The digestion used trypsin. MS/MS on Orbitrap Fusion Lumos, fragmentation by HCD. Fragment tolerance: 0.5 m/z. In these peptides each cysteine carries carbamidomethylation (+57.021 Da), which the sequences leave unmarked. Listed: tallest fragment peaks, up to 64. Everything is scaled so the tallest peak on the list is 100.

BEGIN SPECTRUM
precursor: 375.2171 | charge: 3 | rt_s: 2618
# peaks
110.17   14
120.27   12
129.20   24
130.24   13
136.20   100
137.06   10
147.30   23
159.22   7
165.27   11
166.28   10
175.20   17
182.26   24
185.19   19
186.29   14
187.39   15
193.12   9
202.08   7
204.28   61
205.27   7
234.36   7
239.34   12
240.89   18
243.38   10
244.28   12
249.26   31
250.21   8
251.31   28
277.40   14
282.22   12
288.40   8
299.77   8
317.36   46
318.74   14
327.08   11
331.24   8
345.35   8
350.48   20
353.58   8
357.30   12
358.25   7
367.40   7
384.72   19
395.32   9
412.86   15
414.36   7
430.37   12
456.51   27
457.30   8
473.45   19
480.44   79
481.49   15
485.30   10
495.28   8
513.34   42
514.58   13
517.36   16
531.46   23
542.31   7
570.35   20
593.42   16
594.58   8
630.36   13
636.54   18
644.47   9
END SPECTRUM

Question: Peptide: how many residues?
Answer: Number of residues: 10.

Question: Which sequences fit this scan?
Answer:
1) DKSVTIYLGK [0.99]

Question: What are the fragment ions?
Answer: 129.20 (y1-H2O), 136.20 (immonium Y), 147.30 (y1), 159.22 (y3++), 204.28 (y2), 244.28 (b2), 317.36 (y3), 331.24 (b3), 430.37 (b4), 480.44 (y4), 481.49 (y4 13C), 531.46 (b5), 593.42 (y5), 594.58 (y5 13C), 644.47 (b6)